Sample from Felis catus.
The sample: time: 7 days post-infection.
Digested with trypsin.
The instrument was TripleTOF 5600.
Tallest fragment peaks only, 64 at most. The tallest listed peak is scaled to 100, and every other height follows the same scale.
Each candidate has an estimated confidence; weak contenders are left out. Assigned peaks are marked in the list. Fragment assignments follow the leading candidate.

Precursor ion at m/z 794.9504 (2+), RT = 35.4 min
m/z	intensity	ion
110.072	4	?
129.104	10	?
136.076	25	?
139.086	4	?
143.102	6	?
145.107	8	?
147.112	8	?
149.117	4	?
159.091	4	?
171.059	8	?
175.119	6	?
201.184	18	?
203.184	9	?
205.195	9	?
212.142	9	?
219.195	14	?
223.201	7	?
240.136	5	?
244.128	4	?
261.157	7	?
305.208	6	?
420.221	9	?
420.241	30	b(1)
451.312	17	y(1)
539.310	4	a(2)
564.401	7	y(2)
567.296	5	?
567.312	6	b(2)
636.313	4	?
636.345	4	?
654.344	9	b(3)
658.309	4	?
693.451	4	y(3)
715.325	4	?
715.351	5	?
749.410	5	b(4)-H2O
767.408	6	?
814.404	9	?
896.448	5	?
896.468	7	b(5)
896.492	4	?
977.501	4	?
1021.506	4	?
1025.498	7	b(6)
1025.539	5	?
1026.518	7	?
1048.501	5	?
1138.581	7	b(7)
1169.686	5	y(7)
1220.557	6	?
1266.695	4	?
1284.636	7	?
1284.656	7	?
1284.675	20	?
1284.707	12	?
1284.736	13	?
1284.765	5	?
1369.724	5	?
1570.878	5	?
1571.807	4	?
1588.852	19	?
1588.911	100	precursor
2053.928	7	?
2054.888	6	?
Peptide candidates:
- [iTRAQ8plex]-DFSLEELK[iTRAQ8plex] [confident, 99%]
Mods: an iTRAQ 8-plex tag on the N-terminus and an iTRAQ 8-plex tag on K8 | Calculated mass: 1587.8969 Da | Error: -6.7 ppm | Bond coverage: 6 of 7 | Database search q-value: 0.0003 | Organism: Felis catus